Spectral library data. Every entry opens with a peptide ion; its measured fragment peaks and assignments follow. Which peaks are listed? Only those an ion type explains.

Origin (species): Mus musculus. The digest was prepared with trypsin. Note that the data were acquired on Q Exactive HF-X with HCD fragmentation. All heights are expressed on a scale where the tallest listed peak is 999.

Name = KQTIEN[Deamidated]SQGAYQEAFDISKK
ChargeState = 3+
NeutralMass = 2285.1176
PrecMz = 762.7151
n  m/z  intensità  assegnazione
1  101.07  301  Imm-Q
2  129.10  999  y_1-H2O
3  130.09  246  y_1-NH3
4  136.08  976  Imm-Y
5  147.11  204  y_1
6  239.15  176  b_2-H2O
7  240.13  178  b_2-NH3
8  292.13  246  int. GAY
9  362.24  334  y_3
10  471.30  158  b_4
11  475.32  298  y_4
12  494.24  254  b_9++
13  524.77  188  y_9-NH3++
14  590.35  210  y_5
15  600.34  158  b_5
16  614.81  257  y_10++
17  715.36  171  b_6
18  737.42  383  y_6
19  786.39  160  y_14++
20  802.39  140  b_7
21  808.46  572  y_7
22  908.42  141  y_16++
23  930.46  163  b_8
24  937.50  641  y_8
25  987.47  218  b_9
26  1015.48  184  y_18++
27  1048.53  341  y_9-NH3
28  1058.51  670  b_10
29  1065.56  386  y_9
30  1221.57  199  b_11
31  1228.63  311  y_10
32  1356.68  132  y_12
Certainty: 0.98